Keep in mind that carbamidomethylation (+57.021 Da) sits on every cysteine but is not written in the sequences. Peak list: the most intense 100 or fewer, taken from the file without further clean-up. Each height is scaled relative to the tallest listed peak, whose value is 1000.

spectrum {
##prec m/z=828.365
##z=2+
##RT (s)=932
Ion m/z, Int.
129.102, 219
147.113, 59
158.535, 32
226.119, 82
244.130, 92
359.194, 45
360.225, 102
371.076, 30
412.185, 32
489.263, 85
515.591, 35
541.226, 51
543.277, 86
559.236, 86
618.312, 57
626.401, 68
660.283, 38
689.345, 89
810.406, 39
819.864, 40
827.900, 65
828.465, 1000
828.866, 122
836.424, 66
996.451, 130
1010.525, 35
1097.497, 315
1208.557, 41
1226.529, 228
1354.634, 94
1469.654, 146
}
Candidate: ADDKETCFAEEGK[Formyl]K [0.90]
Mods: formylation on K13 | Chemical formula: C68H106N18O28S | Intensity explained: 55% | Measured neutral mass: 1654.715 Da | Order not shown by the fragments: A1-D2, G12-K13
Interpreted peaks:
  147.113 y1
  360.225 y3
  489.263 y4
  618.312 y5
  689.345 y6
  836.424 y7
  996.451 y8
  1097.497 y9
  1226.529 y10
  1354.634 y11
  1469.654 y12
  559.236 b5
  660.283 b6
  129.102 y1-H2O
  412.185 b4-H2O
  541.226 b5-H2O
  819.864 p-NH3^2
  244.130 int. DK
  359.194 int. KET

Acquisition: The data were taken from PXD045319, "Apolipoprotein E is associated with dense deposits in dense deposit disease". This sample is of Homo sapiens origin. Experimental condition: material: laser-microdissected glomeruli (FFPE kidney biopsy). Proteolytic enzyme: trypsin.